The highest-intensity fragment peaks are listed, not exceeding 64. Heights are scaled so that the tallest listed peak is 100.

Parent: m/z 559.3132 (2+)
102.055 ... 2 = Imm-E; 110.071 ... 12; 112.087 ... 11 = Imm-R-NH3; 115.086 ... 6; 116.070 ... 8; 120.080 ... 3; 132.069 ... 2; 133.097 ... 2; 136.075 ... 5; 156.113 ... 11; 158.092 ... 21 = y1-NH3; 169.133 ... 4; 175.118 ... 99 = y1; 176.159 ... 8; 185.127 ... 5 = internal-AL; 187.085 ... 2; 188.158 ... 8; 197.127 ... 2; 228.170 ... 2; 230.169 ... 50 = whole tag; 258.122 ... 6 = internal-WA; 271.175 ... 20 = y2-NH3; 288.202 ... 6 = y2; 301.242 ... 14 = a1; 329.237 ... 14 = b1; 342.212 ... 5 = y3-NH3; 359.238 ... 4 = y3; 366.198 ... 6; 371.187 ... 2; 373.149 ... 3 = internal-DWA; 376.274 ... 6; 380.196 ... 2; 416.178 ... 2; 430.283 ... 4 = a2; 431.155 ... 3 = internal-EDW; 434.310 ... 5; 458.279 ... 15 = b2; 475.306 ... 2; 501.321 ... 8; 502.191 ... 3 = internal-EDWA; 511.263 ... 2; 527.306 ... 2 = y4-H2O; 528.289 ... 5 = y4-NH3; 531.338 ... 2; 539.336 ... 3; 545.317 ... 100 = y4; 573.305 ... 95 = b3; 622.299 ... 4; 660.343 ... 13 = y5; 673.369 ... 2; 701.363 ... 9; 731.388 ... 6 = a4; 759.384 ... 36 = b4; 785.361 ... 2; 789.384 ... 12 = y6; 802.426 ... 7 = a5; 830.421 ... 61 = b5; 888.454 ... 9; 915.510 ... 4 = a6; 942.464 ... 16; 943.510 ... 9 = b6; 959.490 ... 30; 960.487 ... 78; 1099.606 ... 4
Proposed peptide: [+229.1629]-VEDWALR (almost certain)
Formula: C48[13C]4H81N12[15N]O14
Calculated monoisotopic mass: 1116.6130 Da
Mass error: -1.1 ppm
Bond coverage: 6 of 6
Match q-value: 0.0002
Stretches of unproven order: none

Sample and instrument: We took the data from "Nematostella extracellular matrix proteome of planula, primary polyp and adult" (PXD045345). Sample source (organism): Nematostella vectensis. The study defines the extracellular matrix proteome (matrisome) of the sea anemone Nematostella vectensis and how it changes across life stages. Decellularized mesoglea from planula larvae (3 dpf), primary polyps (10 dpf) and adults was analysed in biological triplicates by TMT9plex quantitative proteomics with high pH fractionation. The sample: material: decellularized mesoglea (extracellular matrix). Digest: trypsin. The measurements were made on Q Exactive.